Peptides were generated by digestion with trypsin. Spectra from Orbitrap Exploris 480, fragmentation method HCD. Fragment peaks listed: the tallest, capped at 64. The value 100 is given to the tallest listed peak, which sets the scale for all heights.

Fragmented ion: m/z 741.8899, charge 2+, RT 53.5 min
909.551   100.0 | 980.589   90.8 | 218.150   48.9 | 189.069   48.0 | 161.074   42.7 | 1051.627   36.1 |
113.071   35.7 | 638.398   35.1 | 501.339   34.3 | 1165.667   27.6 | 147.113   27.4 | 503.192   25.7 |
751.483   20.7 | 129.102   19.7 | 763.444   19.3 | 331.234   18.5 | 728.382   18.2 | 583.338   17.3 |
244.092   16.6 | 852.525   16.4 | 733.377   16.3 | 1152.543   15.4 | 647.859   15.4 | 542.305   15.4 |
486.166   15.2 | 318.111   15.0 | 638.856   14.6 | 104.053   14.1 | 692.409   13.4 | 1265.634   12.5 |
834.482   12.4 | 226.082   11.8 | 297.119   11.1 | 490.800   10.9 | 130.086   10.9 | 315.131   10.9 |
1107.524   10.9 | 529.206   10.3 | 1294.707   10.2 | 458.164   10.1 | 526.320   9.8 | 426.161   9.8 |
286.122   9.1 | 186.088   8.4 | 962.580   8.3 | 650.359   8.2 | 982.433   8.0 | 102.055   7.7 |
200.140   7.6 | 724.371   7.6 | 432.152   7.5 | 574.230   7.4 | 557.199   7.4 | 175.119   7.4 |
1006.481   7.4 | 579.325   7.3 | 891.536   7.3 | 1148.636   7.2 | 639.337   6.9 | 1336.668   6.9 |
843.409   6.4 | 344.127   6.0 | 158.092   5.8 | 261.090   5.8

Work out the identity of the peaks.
[(147.113, "y1 +K"), (218.150, "y2 +A"), (331.234, "y3 +I"), (501.339, "y5 +GL"), (638.398, "y6 +H"), (751.483, "y7 +L"), (852.525, "y8 +T"), (909.551, "y9 +G"), (980.589, "y10 +A"), (490.800, "y10++"), (1051.627, "y11 +A"), (526.320, "y11++"), (1165.667, "y12 +N"), (583.338, "y12++"), (1294.707, "y13 +E"), (647.859, "y13++"), (189.069, "b2 +GM"), (318.111, "b3 +E"), (432.152, "b4 +N"), (503.192, "b5 +A"), (574.230, "b6 +A"), (982.433, "b10"), (1152.543, "b12 +GL"), (1265.634, "b13 +I"), (1336.668, "b14 +A"), (129.102, "y1-H2O"), (130.086, "y1-NH3"), (200.140, "y2-H2O"), (891.536, "y9-H2O"), (962.580, "y10-H2O"), (1148.636, "y12-NH3"), (638.856, "y13-H2O++"), (486.166, "b5-NH3"), (557.199, "b6-NH3"), (161.074, "a2"), (733.377, "prec-NH3++"), (158.092, "NA-CO internal"), (186.088, "NA internal"), (226.082, "EN-H2O internal"), (244.092, "EN internal"), (261.090, "ME internal"), (297.119, "ENA-H2O internal"), (315.131, "ENA internal"), (102.055, "immonium E"), (104.053, "immonium M")]

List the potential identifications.
GMENAAGTLHGLIAK
Certainty: 0.99
Alternative assignments: none found

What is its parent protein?
Aconitase (Pden_4567, A1BAT6), residues 664 to 678.

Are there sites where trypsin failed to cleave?
No.